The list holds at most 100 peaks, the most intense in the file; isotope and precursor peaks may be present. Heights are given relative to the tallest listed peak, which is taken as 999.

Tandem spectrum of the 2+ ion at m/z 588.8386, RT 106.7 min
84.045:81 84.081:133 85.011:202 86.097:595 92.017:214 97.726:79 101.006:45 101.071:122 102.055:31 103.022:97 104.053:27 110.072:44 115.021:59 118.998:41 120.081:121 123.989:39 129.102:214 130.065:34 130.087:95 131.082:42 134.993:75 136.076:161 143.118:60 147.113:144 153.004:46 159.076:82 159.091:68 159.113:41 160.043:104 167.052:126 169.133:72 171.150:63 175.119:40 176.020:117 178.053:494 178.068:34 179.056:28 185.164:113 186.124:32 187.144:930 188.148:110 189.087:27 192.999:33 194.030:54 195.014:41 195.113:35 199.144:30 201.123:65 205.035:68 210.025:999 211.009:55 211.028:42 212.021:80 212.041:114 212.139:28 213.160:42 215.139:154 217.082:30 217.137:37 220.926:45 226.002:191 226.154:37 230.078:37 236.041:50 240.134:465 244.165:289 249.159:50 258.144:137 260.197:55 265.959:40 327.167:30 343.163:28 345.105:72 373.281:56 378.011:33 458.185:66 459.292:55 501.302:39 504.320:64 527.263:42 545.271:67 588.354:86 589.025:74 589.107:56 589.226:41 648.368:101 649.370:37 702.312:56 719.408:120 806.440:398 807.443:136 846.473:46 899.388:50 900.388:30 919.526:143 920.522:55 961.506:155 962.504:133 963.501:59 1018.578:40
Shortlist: {"GTVISAFGSLPK": "fairly high"}
Elemental formula: C54H89N13O16
Calculated monoisotopic mass: 1175.6550 Da
Fragment annotation: imm(K-NH3) (84.081) | imm(L/I) (86.097) | imm(F) (120.081) | y1-H2O (129.102) | y1-NH3 (130.087) | a2 (131.082) | y1 (147.113) | b2 (159.076) | y2-H2O (226.154) | b3-H2O (240.134) | y2 (244.165) | b3 (258.144) | y5 (501.302) | y6 (648.368) | y6 isotope (649.370) | y7 (719.408) | y8 (806.440) | y8 isotope (807.443) | y9 (919.526) | y9 isotope (920.522)

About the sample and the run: Species of origin: Drosophila melanogaster. The study maps in vivo protein partners of Dicer-2 in adult fruit flies by anti-GFP immunoprecipitation and mass spectrometry. Dicer-2 null flies complemented with wild-type, helicase-mutant or RNase III-mutant GFP::Dicer-2 were compared with control lines (wild-type and GFP-expressing) after mock (TRIS) or Drosophila C virus injection, in triplicate. Digestion protease: trypsin. Data acquired on Q Exactive.